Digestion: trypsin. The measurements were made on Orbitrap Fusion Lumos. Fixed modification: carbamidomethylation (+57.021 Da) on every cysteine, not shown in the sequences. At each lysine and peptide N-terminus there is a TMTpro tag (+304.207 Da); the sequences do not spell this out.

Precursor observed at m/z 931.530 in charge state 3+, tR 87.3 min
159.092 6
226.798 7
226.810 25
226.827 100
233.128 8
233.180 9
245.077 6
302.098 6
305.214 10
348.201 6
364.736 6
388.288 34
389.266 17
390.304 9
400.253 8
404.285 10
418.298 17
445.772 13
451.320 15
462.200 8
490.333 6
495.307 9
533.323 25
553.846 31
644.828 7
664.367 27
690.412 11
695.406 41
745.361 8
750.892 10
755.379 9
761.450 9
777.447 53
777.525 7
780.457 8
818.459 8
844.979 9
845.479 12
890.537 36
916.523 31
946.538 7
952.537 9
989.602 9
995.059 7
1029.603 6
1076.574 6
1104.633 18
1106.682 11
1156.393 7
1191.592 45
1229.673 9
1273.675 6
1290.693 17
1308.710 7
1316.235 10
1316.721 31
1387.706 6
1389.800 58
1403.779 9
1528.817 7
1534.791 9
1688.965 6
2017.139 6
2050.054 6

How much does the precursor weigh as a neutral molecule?
2791.568 Da = 3 × (m/z − 1.00728).

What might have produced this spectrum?
1) IDMIIVDEGIPADSLEGLRK [0.99]

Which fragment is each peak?
1389.800 (y(10)), 777.447 (b(4)), 695.406 (y(10)²⁺), 890.537 (b(5)), 553.846 (y(7)²⁺), 664.367 (b(3)), 533.323 (b(2)), 1104.633 (b(7)), 389.266 (y(4)²⁺), 1290.693 (b(9)), 418.298 (b(1)), 451.320 (y(1)), 845.479 (y(13)²⁺ 13C), 1106.682 (y(7)), 305.214 (cleaved tag), 844.979 (y(13)²⁺), 1403.779 (b(10)), 989.602 (b(6)), 390.304 (a(1)), 780.457 (y(12)²⁺), 777.525 (y(4)), 245.077 (int(DE)), 302.098 (int(DEG)), 1688.965 (y(13))

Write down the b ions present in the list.
b1, b2, b3, b4, b5, b6, b7, b9 and b10.

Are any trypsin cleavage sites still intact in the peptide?
The enzyme failed to cut after R19, giving a count of 1.

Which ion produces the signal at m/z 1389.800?
The peak at m/z 1389.800 is assigned to y(10), which represents the last 10 residues (PADSLEGLRK), charge 1+.